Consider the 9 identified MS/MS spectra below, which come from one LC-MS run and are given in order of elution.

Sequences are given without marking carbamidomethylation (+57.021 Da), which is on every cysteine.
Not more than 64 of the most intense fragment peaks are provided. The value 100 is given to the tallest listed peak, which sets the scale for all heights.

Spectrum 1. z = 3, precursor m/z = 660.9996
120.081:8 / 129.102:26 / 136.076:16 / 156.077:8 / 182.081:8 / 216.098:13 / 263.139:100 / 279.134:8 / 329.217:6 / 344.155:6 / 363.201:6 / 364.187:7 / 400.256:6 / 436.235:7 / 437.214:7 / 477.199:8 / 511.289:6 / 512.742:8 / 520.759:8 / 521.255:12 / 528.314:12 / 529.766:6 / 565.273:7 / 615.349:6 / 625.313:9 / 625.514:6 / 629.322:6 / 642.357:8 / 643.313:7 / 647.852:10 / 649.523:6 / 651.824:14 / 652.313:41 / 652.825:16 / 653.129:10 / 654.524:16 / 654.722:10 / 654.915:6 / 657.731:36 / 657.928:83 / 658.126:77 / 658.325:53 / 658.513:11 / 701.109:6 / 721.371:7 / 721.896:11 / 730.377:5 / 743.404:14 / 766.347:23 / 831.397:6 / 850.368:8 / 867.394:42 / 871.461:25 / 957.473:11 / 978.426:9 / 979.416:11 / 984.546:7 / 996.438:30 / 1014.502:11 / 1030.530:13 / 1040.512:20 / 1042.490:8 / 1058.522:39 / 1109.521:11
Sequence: KTVAQSQQLETNSQRDF selected as M+1 - secure, 99%
Labelled peaks:
mz,ion
120.08,F immonium
329.22,b3
344.16,QSQ internal
363.20,b7-H2O²⁺
400.26,b4
436.24,b8²⁺
437.21,y3
511.29,b5-NH3
528.31,b5
565.27,y4
615.35,b6
743.40,b7
766.35,y6
850.37,y7-NH3
867.39,y7
871.46,b8
978.43,y8-H2O
979.42,y8-NH3
984.55,b9
996.44,y8
1109.52,y9

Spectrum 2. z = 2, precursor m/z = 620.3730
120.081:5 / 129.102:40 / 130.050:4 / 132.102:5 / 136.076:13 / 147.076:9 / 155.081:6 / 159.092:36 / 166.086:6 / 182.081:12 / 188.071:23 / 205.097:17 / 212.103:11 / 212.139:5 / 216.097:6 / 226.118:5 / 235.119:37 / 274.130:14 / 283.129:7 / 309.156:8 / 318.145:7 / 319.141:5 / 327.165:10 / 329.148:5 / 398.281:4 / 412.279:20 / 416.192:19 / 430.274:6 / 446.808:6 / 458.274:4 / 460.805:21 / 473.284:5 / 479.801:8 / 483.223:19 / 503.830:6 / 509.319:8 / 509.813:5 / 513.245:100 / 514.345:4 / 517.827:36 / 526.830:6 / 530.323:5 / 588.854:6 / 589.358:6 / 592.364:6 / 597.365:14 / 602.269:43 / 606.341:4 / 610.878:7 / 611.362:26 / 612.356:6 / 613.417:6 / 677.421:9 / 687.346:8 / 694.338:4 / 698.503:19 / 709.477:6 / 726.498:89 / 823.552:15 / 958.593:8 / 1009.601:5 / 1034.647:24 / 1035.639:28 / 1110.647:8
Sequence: KTKRVLPPNW selected as M+1 - secure, 99%
Labelled peaks:
mz,ion
159.09,W immonium
205.10,y1
212.10,PN internal
212.14,b2-H2O
309.16,PPN internal
319.14,y2
412.28,b7²⁺
416.19,y3
460.81,b8²⁺
509.32,b9-NH3²⁺
513.25,y4
514.35,b4
517.83,b9²⁺
611.36,precursor-NH3²⁺
613.42,b5
698.50,a6
709.48,b6-NH3
726.50,b6
823.55,b7
1009.60,y8
1034.65,b9
1110.65,y9

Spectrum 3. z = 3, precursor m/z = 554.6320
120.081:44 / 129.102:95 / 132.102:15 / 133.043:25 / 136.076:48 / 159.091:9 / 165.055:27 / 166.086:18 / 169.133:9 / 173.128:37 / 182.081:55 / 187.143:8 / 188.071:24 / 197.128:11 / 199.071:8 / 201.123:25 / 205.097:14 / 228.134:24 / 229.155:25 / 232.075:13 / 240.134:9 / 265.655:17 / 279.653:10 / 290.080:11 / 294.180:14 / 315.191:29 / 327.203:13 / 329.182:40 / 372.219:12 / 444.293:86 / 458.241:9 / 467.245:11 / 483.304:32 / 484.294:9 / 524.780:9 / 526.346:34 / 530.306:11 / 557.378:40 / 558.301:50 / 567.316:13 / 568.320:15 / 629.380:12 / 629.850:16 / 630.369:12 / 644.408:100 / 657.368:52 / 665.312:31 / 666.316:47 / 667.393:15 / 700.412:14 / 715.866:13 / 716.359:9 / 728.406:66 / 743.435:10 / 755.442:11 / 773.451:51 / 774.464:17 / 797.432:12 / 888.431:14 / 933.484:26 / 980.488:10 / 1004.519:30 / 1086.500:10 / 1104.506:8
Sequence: STRNVVACESIGRVL selected as M+1 - secure, 99%
Labelled peaks:
mz,ion
132.10,y1
133.04,C(cam) immonium
173.13,SI-CO internal
201.12,SI internal
232.08,AC internal
279.65,b5²⁺
290.08,CE internal
444.29,y4
458.24,y8-H2O²⁺
467.25,y8²⁺
530.31,a5
557.38,y5
558.30,b5
644.41,y6
657.37,b6
700.41,a7
715.87,b13²⁺
728.41,b7
755.44,y7-H2O
773.45,y7
888.43,b8
933.48,y8
1004.52,y9
1086.50,b10-H2O
1104.51,b10

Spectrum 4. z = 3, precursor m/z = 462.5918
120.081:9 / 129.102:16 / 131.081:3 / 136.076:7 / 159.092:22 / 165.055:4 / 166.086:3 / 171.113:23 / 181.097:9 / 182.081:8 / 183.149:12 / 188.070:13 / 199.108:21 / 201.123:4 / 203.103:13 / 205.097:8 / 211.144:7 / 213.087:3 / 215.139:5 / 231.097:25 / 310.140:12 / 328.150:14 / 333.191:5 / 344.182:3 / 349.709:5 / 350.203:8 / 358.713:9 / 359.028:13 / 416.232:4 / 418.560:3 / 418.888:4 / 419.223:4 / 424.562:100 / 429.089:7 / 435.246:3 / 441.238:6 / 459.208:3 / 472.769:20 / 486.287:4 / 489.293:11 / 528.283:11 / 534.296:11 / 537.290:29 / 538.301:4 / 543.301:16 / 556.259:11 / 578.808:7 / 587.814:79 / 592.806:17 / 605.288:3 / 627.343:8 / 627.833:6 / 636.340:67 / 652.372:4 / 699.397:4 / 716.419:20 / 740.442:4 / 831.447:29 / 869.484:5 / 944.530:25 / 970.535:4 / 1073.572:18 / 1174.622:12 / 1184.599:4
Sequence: IPTELDQVRKW selected as M+1 - secure, 99%
Labelled peaks:
mz,ion
159.09,W immonium
171.11,PT-CO internal
181.10,PT-H2O internal
183.15,a2
199.11,PT internal
203.10,TE-CO internal
205.10,y1
211.14,b2
213.09,TE-H2O internal
231.10,TE internal
310.14,PTE-H2O internal
328.15,PTE internal
333.19,y2
344.18,TEL internal
350.20,y5-NH3²⁺
358.71,y5²⁺
416.23,y6²⁺
424.56,y10³⁺
441.24,b4
459.21,TELD internal
472.77,y7²⁺
489.29,y3
528.28,y8-H2O²⁺
537.29,y8²⁺
556.26,PTELD internal
578.81,y9-H2O²⁺
587.81,y9²⁺
627.83,y10-NH3²⁺
636.34,y10²⁺
699.40,y5-NH3
716.42,y5
831.45,y6
944.53,y7
1073.57,y8
1174.62,y9

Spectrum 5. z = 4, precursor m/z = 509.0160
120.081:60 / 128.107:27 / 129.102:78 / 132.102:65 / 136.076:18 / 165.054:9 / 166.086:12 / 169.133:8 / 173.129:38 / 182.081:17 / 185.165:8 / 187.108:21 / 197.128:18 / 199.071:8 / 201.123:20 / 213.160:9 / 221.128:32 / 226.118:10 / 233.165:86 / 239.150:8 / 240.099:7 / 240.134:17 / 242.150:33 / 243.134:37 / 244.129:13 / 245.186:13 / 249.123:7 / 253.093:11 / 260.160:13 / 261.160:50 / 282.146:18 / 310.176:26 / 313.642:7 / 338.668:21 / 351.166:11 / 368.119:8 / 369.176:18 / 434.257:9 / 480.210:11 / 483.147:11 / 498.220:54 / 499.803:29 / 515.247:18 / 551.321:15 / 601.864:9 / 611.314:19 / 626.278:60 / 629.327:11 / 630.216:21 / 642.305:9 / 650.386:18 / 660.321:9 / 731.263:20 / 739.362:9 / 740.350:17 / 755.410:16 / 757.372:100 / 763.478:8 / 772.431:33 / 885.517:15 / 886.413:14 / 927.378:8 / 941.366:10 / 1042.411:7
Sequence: VTFDDHDPVDKIVLQKY selected as M+1 - secure, 99%
Labelled peaks:
mz,ion
120.08,F immonium
136.08,Y immonium
173.13,a2
182.08,y1
201.12,b2
310.18,y2
368.12,DDH internal
483.15,DDHD internal
551.32,y4
601.86,y10²⁺
611.31,y15³⁺
626.28,b11-H2O²⁺
650.39,y5
763.48,y6
927.38,b8

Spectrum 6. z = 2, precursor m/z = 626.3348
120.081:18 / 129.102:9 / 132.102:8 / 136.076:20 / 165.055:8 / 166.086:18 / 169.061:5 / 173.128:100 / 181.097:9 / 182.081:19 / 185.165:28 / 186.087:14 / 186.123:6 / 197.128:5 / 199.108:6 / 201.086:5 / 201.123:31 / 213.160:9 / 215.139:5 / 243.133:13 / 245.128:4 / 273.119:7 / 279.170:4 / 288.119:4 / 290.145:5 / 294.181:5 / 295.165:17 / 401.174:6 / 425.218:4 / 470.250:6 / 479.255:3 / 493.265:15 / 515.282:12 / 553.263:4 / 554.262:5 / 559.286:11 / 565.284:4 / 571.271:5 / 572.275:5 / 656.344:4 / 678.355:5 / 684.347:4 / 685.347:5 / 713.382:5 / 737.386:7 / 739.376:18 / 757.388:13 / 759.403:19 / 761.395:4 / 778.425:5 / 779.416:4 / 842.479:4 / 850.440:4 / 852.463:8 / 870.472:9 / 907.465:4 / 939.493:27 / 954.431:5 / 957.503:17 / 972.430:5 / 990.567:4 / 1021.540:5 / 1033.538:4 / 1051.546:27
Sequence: TVGKEPFPTIY - secure, 99%
Labelled peaks:
mz,ion
120.08,F immonium
136.08,Y immonium
173.13,a2
181.10,PT-H2O internal
182.08,y1
186.12,GK internal
197.13,TI-H2O internal
199.11,PT internal
201.12,b2
215.14,TI internal
245.13,PF internal
295.17,y2
470.25,b9-H2O²⁺
479.26,b9²⁺
493.27,y4
515.28,b5
737.39,y6
759.40,b7
939.49,b9-H2O
957.50,b9
1033.54,y9-H2O
1051.55,y9

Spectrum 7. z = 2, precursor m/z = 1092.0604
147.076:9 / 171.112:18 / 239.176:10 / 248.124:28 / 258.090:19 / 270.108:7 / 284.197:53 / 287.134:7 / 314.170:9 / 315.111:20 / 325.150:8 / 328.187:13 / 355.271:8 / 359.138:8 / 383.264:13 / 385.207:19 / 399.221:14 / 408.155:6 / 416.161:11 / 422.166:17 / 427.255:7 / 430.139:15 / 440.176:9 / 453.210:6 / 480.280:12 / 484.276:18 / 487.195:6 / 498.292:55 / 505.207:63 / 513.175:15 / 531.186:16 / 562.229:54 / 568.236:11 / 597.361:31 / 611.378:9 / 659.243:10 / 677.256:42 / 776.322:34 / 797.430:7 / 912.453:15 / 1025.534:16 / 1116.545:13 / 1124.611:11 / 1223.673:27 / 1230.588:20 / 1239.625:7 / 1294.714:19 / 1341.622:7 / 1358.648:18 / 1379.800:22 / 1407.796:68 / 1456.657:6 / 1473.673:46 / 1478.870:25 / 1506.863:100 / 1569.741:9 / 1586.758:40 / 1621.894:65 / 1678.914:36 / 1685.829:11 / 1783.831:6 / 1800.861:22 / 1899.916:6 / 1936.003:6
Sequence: VAIVDVIDQNRALVDGPCTQ - secure, 99%
Labelled peaks:
mz,ion
147.08,y1
171.11,b2
248.12,y2
258.09,PC internal
270.11,DGP internal
284.20,b3
314.17,VDV internal
315.11,GPC internal
328.19,IVD internal
355.27,a4
359.14,PCT internal
383.26,b4
385.21,LVDG internal
399.22,AIVD internal
408.16,y3
416.16,GPCT internal
427.26,IVDV internal
430.14,DGPC internal
480.28,b5-H2O
487.20,y4-H2O
498.29,b5
505.21,y4
562.23,y5
597.36,b6
659.24,y6-H2O
677.26,y6
776.32,y7
1116.55,y10
1223.67,b11
1230.59,y11
1294.71,b12
1341.62,y12-NH3
1358.65,y12
1379.80,a13
1407.80,b13
1456.66,y13-NH3
1473.67,y13
1478.87,a14
1506.86,b14
1569.74,y14-NH3
1586.76,y14
1621.89,b15
1678.91,b16
1685.83,y15
1783.83,y16-NH3
1800.86,y16
1899.92,y17
1936.00,b18

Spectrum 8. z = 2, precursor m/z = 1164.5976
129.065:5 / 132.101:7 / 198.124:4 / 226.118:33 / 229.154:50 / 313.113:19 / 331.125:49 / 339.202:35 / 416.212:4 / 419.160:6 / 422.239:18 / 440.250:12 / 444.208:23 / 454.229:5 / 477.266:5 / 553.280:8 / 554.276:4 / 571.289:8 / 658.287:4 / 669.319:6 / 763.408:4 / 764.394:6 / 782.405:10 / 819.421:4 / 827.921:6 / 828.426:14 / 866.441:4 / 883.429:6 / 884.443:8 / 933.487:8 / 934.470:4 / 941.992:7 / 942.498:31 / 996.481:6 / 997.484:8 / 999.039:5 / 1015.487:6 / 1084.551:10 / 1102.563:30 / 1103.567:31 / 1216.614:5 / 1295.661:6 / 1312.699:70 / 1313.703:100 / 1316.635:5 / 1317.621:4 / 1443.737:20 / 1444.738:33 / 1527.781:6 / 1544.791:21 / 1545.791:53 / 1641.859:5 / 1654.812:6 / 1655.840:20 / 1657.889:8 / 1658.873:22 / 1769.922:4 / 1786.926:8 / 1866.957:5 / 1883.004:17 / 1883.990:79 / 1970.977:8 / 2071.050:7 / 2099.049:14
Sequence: DSQLPQLTMPLPRYGSGQQPL selected as M+2 - probable, 90%
Labelled peaks:
mz,ion
132.10,y1
229.15,y2
313.11,b3-H2O
331.13,b3
339.20,y3-H2O
416.21,a4
440.25,PQLT internal
444.21,b4
571.29,PQLTM internal
669.32,b6
764.39,b7-H2O
782.41,b7
884.44,b16-NH3²⁺
933.49,y17-NH3²⁺
941.99,y17²⁺
942.50,y17²⁺ 13C
996.48,b9-H2O
997.48,b9-H2O 13C
1084.55,y10-H2O
1102.56,y10
1103.57,y10 13C
1295.66,y12-NH3
1312.70,y12
1313.70,y12 13C
1443.74,y13
1444.74,y13 13C
1527.78,y14-NH3
1544.79,y14
1545.79,y14 13C
1657.89,y15
1883.00,y17

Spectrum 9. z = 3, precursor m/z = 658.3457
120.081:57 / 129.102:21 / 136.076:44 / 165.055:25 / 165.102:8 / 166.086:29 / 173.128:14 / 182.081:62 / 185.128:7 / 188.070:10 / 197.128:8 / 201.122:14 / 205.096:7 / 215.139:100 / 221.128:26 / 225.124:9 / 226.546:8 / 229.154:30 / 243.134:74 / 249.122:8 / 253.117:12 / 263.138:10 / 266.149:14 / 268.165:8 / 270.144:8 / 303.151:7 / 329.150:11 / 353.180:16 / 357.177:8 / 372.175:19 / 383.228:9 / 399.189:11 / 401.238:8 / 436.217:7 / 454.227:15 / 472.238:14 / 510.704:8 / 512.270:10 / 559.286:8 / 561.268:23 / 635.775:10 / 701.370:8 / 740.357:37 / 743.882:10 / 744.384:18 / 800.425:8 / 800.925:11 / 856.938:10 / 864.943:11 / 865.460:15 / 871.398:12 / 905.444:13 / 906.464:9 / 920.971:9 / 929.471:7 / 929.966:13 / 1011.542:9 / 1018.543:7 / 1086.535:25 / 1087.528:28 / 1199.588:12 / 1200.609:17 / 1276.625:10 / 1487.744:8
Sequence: LEEISSIISKMPKADFY selected as M+2 - secure, 99%
Labelled peaks:
mz,ion
120.08,F immonium
136.08,Y immonium
173.13,IS-CO internal
182.08,y1
201.12,IS internal
215.14,a2
225.12,b2-H2O
243.13,b2
329.15,y2
372.18,b3
401.24,ISSI internal
559.29,PKADF internal
740.36,y6
743.88,y13²⁺
744.38,y13²⁺ 13C
800.43,y14²⁺
800.93,y14²⁺ 13C
864.94,y15²⁺
871.40,y7
929.47,y16²⁺
929.97,y16²⁺ 13C
1086.54,y9

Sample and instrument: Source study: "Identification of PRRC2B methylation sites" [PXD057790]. The sample is from Homo sapiens. The digest was prepared with chymotrypsin. The mass spectrometer used was Q Exactive, with HCD as the fragmentation method.